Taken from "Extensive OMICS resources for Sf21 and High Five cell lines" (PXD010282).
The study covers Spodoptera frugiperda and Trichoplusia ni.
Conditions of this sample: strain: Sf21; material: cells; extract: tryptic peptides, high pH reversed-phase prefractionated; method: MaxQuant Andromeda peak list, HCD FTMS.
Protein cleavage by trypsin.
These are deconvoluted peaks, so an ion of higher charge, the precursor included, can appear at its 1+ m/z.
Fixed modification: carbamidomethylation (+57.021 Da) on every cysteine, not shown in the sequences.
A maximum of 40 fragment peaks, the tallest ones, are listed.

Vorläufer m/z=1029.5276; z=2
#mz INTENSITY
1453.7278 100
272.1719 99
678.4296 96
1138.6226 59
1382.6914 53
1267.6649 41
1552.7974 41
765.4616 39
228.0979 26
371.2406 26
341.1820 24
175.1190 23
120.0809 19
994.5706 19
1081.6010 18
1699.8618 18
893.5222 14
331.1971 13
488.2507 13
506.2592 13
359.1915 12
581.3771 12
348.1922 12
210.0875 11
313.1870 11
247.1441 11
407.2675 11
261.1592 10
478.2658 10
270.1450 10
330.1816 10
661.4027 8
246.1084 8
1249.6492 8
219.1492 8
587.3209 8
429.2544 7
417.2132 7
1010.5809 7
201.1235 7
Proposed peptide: ASSLFVADEGSTQSPPLVPR [0.99]
Mods: none
Molecular formula: C90H144N24O31
Error: -1.1 ppm
Explained intensity: 94%
Peptide ends: one end was not made by the enzyme
Stretches of unproven order: A1-S3, P16-L17
Annotated peaks: 175.1190 (y1+); 272.1719 (y2+); 371.2406 (y3+); 581.3771 (y5+); 678.4296 (y6+); 765.4616 (y7+); 893.5222 (y8+); 994.5706 (y9+); 1081.6010 (y10+); 1138.6226 (y11+); 1267.6649 (y12+); 1382.6914 (y13+); 1453.7278 (y14+); 1552.7974 (y15+); 1699.8618 (y16+); 246.1084 (b3+); 359.1915 (b4+); 506.2592 (b5+); 661.4027 (y6-NH3+); 1249.6492 (y12-H2O+); 228.0979 (b3-H2O+); 341.1820 (b4-H2O+); 488.2507 (b5-H2O+); 587.3209 (b6-H2O+); 331.1971 (a4+); 478.2658 (a5+); 201.1235 (internal SL); 219.1492 (internal FV-CO); 247.1441 (internal FV); 261.1592 (internal LF); 330.1816 (internal SLF-H2O); 348.1922 (internal SLF); 407.2675 (internal PPLV); 120.0809 (immonium F)